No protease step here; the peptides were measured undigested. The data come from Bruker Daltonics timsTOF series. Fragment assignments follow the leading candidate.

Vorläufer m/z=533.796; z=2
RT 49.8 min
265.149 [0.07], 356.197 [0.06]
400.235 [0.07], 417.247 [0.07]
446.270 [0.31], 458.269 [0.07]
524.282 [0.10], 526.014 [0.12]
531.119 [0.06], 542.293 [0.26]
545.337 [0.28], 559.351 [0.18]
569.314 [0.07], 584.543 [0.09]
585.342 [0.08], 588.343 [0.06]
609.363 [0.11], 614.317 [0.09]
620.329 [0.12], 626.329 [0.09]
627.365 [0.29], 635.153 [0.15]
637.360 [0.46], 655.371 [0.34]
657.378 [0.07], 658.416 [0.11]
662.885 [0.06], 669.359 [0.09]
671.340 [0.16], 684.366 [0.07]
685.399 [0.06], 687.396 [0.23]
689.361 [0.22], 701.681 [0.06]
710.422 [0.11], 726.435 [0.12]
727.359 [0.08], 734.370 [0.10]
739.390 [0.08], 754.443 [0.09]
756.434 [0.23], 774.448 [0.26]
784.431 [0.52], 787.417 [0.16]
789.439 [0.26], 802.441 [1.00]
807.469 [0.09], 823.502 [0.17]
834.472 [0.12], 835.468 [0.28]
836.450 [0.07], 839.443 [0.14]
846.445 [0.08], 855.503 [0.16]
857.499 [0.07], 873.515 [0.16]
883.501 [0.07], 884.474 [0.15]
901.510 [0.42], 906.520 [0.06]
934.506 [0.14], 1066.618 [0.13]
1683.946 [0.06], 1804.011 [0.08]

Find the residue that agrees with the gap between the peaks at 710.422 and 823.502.
Observed difference: 113.080. Matching residue: leucine or isoleucine (L/I). Residue mass: 113.084.

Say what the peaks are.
{"265.15": "y2", "417.25": "internal GIFV", "446.27": "internal KGIF", "524.28": "b5-H2O", "542.29": "b5", "637.36": "b6-H2O", "655.37": "b6", "710.42": "y6", "774.45": "a7", "784.43": "b7-H2O", "802.44": "b7", "823.50": "y7", "873.52": "a8", "883.50": "b8-H2O", "884.47": "b8-NH3", "901.51": "b8"}

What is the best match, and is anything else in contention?
ENIKGIFVF - firm

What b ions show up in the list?
b5, b6, b7 and b8.